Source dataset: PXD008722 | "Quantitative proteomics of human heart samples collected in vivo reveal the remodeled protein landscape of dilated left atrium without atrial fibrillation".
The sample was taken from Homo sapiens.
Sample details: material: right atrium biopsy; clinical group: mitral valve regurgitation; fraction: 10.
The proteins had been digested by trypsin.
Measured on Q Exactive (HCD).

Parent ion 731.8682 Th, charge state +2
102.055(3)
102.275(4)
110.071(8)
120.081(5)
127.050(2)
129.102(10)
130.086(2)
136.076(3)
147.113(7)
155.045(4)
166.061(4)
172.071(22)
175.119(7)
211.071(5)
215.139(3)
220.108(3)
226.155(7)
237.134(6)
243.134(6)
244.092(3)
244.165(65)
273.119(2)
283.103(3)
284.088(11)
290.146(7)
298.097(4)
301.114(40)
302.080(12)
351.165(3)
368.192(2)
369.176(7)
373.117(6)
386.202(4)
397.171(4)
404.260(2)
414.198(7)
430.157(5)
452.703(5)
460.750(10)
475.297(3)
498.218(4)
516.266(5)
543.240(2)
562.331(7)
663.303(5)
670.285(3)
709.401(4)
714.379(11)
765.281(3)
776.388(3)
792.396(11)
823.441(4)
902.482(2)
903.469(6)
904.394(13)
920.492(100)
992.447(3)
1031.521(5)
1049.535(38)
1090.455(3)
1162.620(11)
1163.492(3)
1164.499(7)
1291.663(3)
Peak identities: 102.055 -> imm E, 120.081 -> imm F, 129.102 -> y1-H2O+, 130.086 -> y1-NH3+, 147.113 -> y1+, 155.045 -> b2-NH3+, 172.071 -> b2+, 215.139 -> internal EI-CO, 243.134 -> internal EI, 244.092 -> internal NE, 273.119 -> a3+, 283.103 -> b3-H2O+, 284.088 -> b3-NH3+, 301.114 -> b3+, 386.202 -> a4+, 397.171 -> b4-NH3+, 404.260 -> y3+, 414.198 -> b4+, 460.750 -> y8++, 475.297 -> y4+, 516.266 -> y9-H2O++, 543.240 -> b5+, 562.331 -> y5+, 709.401 -> y6+, 823.441 -> y7+, 902.482 -> y8-H2O+, 903.469 -> y8-NH3+, 920.492 -> y8+, 1031.521 -> y9-H2O+, 1049.535 -> y9+, 1162.620 -> y10+, 1291.663 -> y11+
Ranked matches:
#1 GNEIEPNFSATRK [99%]
Precursor mass error: +0.4 ppm
Matched intensity: 59%
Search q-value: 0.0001
Species: Homo sapiens
Precursor neutral mass: 1461.722 Da
Order taken from the database: G1-N2, T11-R12